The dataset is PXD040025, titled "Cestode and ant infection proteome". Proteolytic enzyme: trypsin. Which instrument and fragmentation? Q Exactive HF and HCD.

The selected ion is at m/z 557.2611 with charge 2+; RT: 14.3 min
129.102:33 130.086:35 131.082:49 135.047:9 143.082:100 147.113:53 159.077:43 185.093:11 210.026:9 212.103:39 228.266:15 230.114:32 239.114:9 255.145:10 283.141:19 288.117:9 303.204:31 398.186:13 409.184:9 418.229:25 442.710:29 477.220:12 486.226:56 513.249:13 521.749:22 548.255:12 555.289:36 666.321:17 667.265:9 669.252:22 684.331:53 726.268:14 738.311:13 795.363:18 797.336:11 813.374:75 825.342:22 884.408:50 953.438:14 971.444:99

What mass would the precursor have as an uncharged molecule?
1112.508 Da, calculated as (m/z − 1.00728) × 2.

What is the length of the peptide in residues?
11 amino acid residues.

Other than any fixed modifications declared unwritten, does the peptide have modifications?
No, nothing to report.

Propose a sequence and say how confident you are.
  AASAEEHDGVK: 99%

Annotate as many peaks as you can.
ion	m/z
y1-H2O	129.102
y1-NH3	130.086
internal AS-CO	131.082
b2	143.082
y1	147.113
internal AS	159.077
b3-H2O	212.103
b3	230.114
b4-H2O	283.141
internal SAE	288.117
y3	303.204
y7-H2O^2+	398.186
internal HDGV	409.184
y4	418.229
y8^2+	442.710
y9-H2O^2+	477.220
y9^2+	486.226
y10^2+	521.749
precursor-H2O^2+	548.255
y5	555.289
y6-H2O	666.321
y6	684.331
y7-H2O	795.363
y7	813.374
y8	884.408
y9-H2O	953.438
y9	971.444

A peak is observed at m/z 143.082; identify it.
The ion b2 accounts for m/z 143.082: the first 2 residues (AA), charge 1+.

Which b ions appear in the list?
b2 and b3.